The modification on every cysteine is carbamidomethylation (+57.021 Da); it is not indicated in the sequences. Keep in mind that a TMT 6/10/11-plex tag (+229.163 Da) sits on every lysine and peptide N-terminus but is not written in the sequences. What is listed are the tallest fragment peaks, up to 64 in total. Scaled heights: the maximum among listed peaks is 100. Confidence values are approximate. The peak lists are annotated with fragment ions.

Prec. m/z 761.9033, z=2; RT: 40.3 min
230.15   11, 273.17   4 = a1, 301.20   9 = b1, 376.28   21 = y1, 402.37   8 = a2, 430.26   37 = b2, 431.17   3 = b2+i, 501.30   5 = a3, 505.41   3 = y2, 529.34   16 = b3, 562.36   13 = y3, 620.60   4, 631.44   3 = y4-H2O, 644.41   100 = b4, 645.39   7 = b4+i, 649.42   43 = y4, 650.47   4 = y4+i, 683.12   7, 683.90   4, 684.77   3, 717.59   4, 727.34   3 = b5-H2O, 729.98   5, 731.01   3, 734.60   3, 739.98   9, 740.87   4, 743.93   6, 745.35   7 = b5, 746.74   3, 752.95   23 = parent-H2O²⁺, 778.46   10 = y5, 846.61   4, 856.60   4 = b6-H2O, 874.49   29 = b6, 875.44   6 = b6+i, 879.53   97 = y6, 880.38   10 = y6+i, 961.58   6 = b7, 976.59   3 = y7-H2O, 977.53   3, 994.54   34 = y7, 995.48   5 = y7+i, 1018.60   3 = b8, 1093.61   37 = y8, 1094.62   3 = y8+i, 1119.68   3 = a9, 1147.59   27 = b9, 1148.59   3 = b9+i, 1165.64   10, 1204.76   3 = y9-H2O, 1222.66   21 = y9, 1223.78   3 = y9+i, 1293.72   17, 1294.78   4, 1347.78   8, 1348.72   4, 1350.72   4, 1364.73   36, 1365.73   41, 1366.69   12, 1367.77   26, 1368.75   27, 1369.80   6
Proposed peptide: AEVDTESGEK, 99%
Modifications: only the fixed ones; Calculated mass: 1521.7928 Da; Share of listed intensity explained: 70%; Cleavages seen: 9 of 9; Protein match: Isoform 2 of Sarcalumenin (Srl, Q7TQ48-1); Residues: 298-307; Species: Mus musculus

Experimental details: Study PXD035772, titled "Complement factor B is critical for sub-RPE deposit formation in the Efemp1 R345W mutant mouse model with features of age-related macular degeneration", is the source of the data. The sample was obtained from Mus musculus. The peptides result from digestion with trypsin. Mass spectrometer: Orbitrap Fusion Lumos. Fragmentation method: CID. MS2 resolution: low (0.5 m/z tolerance).